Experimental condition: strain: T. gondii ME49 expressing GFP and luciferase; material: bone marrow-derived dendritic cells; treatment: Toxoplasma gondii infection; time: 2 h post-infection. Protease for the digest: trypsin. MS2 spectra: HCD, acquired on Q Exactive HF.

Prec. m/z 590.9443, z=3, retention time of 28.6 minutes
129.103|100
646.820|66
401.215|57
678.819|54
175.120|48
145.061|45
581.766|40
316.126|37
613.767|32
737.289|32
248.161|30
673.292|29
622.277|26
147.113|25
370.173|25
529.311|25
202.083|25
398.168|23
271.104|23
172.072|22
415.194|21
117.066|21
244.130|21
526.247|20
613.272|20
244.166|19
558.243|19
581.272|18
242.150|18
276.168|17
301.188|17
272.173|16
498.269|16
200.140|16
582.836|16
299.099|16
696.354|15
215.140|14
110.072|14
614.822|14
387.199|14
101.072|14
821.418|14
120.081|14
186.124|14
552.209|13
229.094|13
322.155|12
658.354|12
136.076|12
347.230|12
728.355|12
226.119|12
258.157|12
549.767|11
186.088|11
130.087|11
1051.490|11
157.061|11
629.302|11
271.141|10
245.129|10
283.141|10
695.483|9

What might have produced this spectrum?
SGGNVLQM(ox)M(ox)YEKPER (99%)

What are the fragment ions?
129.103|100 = ?
646.820|66 = y10-CH4SO++
401.215|57 = y3+
678.819|54 = y10++
175.120|48 = y1+
145.061|45 = b2+
581.766|40 = ?
316.126|37 = b4+
613.767|32 = y9-NH3++
737.289|32 = ?
248.161|30 = ?
673.292|29 = ?
622.277|26 = y9++
147.113|25 = ?
370.173|25 = ?
529.311|25 = y4+
202.083|25 = b3+
398.168|23 = b5-NH3+
271.104|23 = ?
172.072|22 = ?
415.194|21 = b5+
117.066|21 = a2+
244.130|21 = ?
526.247|20 = y8-CH4SO++
613.272|20 = y9-H2O++
244.166|19 = ?
558.243|19 = y8++
581.272|18 = ?
242.150|18 = ?
276.168|17 = ?
301.188|17 = ?
272.173|16 = ?
498.269|16 = ?
200.140|16 = ?
582.836|16 = ?
299.099|16 = b4-NH3+
696.354|15 = y11-CH4SO++
215.140|14 = ?
110.072|14 = ?
614.822|14 = ?
387.199|14 = a5+
101.072|14 = imm. Q
821.418|14 = y6+
120.081|14 = ?
186.124|14 = ?
552.209|13 = ?
229.094|13 = GGN internal
322.155|12 = ?
658.354|12 = y5+
136.076|12 = imm. Y
347.230|12 = ?
728.355|12 = y11++
226.119|12 = ?
258.157|12 = ?
549.767|11 = ?
186.088|11 = ?
130.087|11 = ?
1051.490|11 = y8-CH4SO+
157.061|11 = ?
629.302|11 = ?
271.141|10 = GNV internal
245.129|10 = ?
283.141|10 = ?
695.483|9 = ?

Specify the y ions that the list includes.
y1, y3, y4, y5, y6, y8, y9, y10 and y11.